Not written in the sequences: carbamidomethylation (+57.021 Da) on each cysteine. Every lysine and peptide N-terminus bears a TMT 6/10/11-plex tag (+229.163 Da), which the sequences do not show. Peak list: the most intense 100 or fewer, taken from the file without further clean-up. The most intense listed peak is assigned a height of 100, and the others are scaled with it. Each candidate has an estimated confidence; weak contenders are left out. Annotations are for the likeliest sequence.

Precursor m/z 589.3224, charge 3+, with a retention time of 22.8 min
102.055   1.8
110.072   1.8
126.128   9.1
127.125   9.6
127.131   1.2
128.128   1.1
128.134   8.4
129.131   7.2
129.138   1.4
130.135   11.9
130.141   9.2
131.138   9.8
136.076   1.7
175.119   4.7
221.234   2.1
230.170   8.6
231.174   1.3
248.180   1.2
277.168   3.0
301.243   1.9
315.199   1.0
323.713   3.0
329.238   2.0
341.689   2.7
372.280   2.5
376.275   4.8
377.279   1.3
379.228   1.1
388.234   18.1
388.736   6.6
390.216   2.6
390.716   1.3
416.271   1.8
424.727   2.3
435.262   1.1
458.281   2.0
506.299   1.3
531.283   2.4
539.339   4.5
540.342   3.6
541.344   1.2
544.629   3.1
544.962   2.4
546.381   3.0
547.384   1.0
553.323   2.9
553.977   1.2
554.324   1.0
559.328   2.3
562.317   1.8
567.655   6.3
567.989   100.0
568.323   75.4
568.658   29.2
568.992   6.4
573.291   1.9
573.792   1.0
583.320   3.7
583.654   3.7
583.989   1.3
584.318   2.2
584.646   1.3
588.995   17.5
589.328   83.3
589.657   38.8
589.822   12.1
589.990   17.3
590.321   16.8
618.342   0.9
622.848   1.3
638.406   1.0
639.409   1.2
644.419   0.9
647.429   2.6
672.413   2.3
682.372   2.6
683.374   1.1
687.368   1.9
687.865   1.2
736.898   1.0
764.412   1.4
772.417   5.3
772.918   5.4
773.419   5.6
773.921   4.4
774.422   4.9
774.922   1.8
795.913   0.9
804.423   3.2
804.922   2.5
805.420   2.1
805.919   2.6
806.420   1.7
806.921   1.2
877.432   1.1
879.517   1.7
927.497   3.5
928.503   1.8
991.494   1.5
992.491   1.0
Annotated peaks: 175.119 [y1], 323.713 [y3++], 388.234 [y4++], 329.238 [b1], 458.281 [b2], 559.328 [b3], 672.413 [b4], 991.494 [b7], 315.199 [y3-NH3++], 379.228 [y4-H2O++], 927.497 [b7-CH4SO], 301.243 [a1], 644.419 [a4], 567.989 [parent-CH4SO+++], 583.320 [parent-H2O+++], 102.055 [Imm-E], 230.170 [tag ion], 126.128 [reporter ion], 127.125 [reporter ion], 127.131 [reporter ion], 128.128 [reporter ion], 128.134 [reporter ion], 129.131 [reporter ion], 129.138 [reporter ion], 130.135 [reporter ion], 130.141 [reporter ion], 131.138 [reporter ion], 231.174 [tag ion isotope], 388.736 [y4++ isotope], 568.323 [parent-CH4SO+++ isotope], 568.658 [parent-CH4SO+++ 2nd isotope], 568.992 [parent-CH4SO+++ 3rd isotope], 583.654 [parent-H2O+++ isotope], 583.989 [parent-H2O+++ 2nd isotope], 584.318 [parent-H2O+++ 3rd isotope], 928.503 [b7-CH4SO isotope], 992.491 [b7 isotope]
Suggested sequence: VETLM[+15.9949]GDENKR
Match confidence: high, 99%
PTMs: oxidation on M5
Elemental formula: C68[13C]8H130N18[15N]2O25S
Monoisotopic mass: 1764.9446 Da
Error: +0.4 ppm
Explained intensity: 53%
Cleavages seen: 7 of 10
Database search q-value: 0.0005
Protein's organism: Oceanidesulfovibrio marinus
Neutral mass: 1764.945 Da
Order not fixed by the main ion series: M5-D7, N9-K10

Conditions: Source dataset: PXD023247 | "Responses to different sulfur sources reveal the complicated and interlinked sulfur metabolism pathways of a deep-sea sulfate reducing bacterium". The material is from Oceanidesulfovibrio marinus. Conditions of this sample: run type: fraction series; strain: CS1; material: cells. Cleavage enzyme: trypsin. The measurements used Q Exactive Plus as the mass spectrometer and HCD for fragmentation.